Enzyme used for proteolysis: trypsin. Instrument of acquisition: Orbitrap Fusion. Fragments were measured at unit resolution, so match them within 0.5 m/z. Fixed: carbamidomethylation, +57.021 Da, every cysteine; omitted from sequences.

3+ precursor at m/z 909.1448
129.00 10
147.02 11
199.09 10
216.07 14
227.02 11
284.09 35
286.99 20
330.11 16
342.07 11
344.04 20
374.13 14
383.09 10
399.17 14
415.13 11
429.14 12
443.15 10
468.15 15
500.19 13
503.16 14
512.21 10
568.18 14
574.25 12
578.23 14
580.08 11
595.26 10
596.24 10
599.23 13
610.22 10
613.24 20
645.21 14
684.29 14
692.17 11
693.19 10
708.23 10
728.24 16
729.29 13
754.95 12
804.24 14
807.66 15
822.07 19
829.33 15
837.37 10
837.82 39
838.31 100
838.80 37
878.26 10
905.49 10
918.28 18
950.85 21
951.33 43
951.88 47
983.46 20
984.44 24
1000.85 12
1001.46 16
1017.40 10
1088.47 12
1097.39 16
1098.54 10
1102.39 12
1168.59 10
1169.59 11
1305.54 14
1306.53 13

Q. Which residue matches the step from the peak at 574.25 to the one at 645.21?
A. The gap comes to 70.96. The residue that fits is alanine (A), residue mass 71.04.

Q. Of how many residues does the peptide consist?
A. A total of 27 residues.

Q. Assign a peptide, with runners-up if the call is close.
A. {"IGIIDDVVPEPSGGAHANPLQAAENLK": 0.99}

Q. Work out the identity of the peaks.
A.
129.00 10 y1-H2O
147.02 11 y1
199.09 10 ?
216.07 14 ?
227.02 11 ?
284.09 35 b3
286.99 20 ?
330.11 16 ?
342.07 11 ?
344.04 20 ?
374.13 14 y3
383.09 10 ?
399.17 14 ?
415.13 11 ?
429.14 12 ?
443.15 10 ?
468.15 15 ?
500.19 13 ?
503.16 14 y4
512.21 10 b5
568.18 14 ?
574.25 12 y5
578.23 14 ?
580.08 11 ?
595.26 10 ?
596.24 10 ?
599.23 13 a6
610.22 10 ?
613.24 20 ?
645.21 14 y6
684.29 14 ?
692.17 11 ?
693.19 10 ?
708.23 10 ?
728.24 16 ?
729.29 13 ?
754.95 12 ?
804.24 14 ?
807.66 15 ?
822.07 19 ?
829.33 15 ?
837.37 10 ?
837.82 39 ?
838.31 100 y17^2
838.80 37 ?
878.26 10 ?
905.49 10 ?
918.28 18 ?
950.85 21 ?
951.33 43 y19^2
951.88 47 ?
983.46 20 y9
984.44 24 ?
1000.85 12 ?
1001.46 16 ?
1017.40 10 ?
1088.47 12 ?
1097.39 16 y10
1098.54 10 y10 13C
1102.39 12 ?
1168.59 10 y11
1169.59 11 ?
1305.54 14 y12
1306.53 13 ?